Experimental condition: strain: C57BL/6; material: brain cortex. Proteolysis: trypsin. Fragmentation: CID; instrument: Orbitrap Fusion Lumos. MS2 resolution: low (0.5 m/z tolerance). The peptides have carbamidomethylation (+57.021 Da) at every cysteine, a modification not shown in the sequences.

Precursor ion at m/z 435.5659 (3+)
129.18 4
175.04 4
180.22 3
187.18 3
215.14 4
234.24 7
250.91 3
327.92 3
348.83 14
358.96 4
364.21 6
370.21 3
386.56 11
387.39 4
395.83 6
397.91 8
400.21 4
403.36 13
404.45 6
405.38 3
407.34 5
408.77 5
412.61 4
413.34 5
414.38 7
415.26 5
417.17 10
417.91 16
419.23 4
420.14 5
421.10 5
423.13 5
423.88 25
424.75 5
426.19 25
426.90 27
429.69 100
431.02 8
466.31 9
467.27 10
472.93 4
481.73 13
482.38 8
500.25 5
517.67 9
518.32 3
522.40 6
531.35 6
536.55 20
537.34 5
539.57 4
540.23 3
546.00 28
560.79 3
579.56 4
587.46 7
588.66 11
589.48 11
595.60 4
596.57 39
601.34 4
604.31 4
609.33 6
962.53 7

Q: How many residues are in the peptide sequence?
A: 11 residues in total.

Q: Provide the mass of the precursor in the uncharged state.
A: 1303.676 Da, the result of (m/z minus 1.00728) times 3.

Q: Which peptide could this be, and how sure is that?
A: ITKPTTYHESK
Conf.: confident, 98%

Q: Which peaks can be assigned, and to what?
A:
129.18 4 ?
175.04 4 ?
180.22 3 ?
187.18 3 a2
215.14 4 b2
234.24 7 y2
250.91 3 ?
327.92 3 ?
348.83 14 ?
358.96 4 ?
364.21 6 ?
370.21 3 ?
386.56 11 ?
387.39 4 ?
395.83 6 ?
397.91 8 y10(3+)
400.21 4 ?
403.36 13 b7(2+)
404.45 6 ?
405.38 3 ?
407.34 5 ?
408.77 5 ?
412.61 4 ?
413.34 5 ?
414.38 7 ?
415.26 5 ?
417.17 10 ?
417.91 16 ?
419.23 4 ?
420.14 5 ?
421.10 5 ?
423.13 5 ?
423.88 25 ?
424.75 5 ?
426.19 25 ?
426.90 27 ?
429.69 100 precursor-H2O(3+)
431.02 8 ?
466.31 9 ?
467.27 10 ?
472.93 4 ?
481.73 13 y8(2+)
482.38 8 ?
500.25 5 y4
517.67 9 ?
518.32 3 ?
522.40 6 ?
531.35 6 ?
536.55 20 b9(2+)
537.34 5 ?
539.57 4 ?
540.23 3 ?
546.00 28 y9(2+)
560.79 3 ?
579.56 4 ?
587.46 7 ?
588.66 11 ?
589.48 11 ?
595.60 4 ?
596.57 39 y10(2+)
601.34 4 ?
604.31 4 ?
609.33 6 ?
962.53 7 y8

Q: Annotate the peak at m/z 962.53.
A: Ion y8 is the peak at m/z 962.53: the last 8 residues (PTTYHESK), charge 1+.

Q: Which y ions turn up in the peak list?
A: y2, y4, y8, y9 and y10.

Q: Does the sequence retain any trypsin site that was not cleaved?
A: None were missed.

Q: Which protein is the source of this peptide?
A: Double-stranded RNA-specific editase 1 (Adarb1, Q91ZS8), residues 662 to 672.